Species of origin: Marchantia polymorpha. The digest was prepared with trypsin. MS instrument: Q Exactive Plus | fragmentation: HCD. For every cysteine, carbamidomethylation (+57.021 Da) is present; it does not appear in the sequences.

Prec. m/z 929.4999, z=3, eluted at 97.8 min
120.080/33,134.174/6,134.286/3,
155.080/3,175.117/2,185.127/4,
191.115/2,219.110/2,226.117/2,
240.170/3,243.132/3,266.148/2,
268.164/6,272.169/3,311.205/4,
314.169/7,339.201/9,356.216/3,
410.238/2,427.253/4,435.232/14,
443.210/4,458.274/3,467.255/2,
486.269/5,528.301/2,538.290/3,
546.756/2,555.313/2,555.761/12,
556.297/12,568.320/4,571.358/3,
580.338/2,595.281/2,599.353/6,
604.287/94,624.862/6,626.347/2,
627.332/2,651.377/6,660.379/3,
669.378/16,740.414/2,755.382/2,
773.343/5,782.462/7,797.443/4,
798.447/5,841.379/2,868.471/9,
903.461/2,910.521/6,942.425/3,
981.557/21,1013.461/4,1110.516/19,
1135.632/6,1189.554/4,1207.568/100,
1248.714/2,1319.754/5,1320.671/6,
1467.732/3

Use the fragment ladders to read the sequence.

Precursor (3+) at m/z 929.4999: neutral mass 2785.478 Da.

y ladder (C-terminus first), start = water + proton (19.018):
y1 175.117: +156.099 = R
y2 272.169: +97.052 = P
y3 435.232: +163.063 = Y
y? 841.379: +406.147 = a gap of unknown composition
y? 942.425: +101.046 = T
y? 1013.461: +71.036 = A
y? 1110.516: +97.055 = P
y? 1207.568: +97.052 = P
y? 1467.732: +260.164 = a gap consistent with F + L/I
Gap between the last y ion and the whole peptide (MH+): 1318.75 = a gap of unknown composition

b ladder as read from the N-terminus, with a proton (1.007) as the base:
b2 185.127: +184.120 = a gap consistent with A + L/I
b3 314.169: +129.042 = E
b4 427.253: +113.084 = L/I
b5 556.297: +129.044 = E
b6 669.378: +113.081 = L/I
b7 782.462: +113.084 = L/I
b8 910.521: +128.059 = Q
b9 981.557: +71.036 = A
b11 1135.632: +154.075 = a gap consistent with G + P
b12 1248.714: +113.082 = L/I
b13 1319.754: +71.040 = A

Putting the steps together: {184.120}ELELLQA{154.075}LA{260.164}PPAT{406.147}YPR. This is not a full sequence. L is written for L/I.

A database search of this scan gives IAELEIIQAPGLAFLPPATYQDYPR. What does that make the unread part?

184.120 Da is IA, whose residues add up to 184.121.
154.075 Da is PG, whose residues add up to 154.074.
260.164 Da is FL, whose residues add up to 260.152.
406.147 Da is YQD, whose residues add up to 406.149.
The whole peptide comes to 2785.469 Da, against 2785.478 measured.

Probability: 0.99
Fragment ions: y1 (175.117), y2 (272.169), y3 (435.232), y6 (841.379), y7 (942.425), y8 (1013.461), y9 (1110.516), y9^2 (555.761), y10 (1207.568), y10^2 (604.287), y12 (1467.732), y16^2 (903.461), b2 (185.127), b3 (314.169), b4 (427.253), b5 (556.297), b6 (669.378), b7 (782.462), b8 (910.521), b9 (981.557), b11 (1135.632), b12 (1248.714), b13 (1319.754), y9-18^2 (546.756), y10-18 (1189.554), y10-18^2 (595.281), a5 (528.301), int(PG) (155.080), int(AF-28) (191.115), int(AF) (219.110), int(APG) (226.117), int(EL) (243.132), int(PPA) (266.148), int(PGL) (268.164), int(APGL) (339.201), int(LEI) (356.216), int(IQAP) (410.238), int(AELE) (443.210), int(PGLAF) (486.269), int(PGLAFL) (599.353), immonium F (120.080)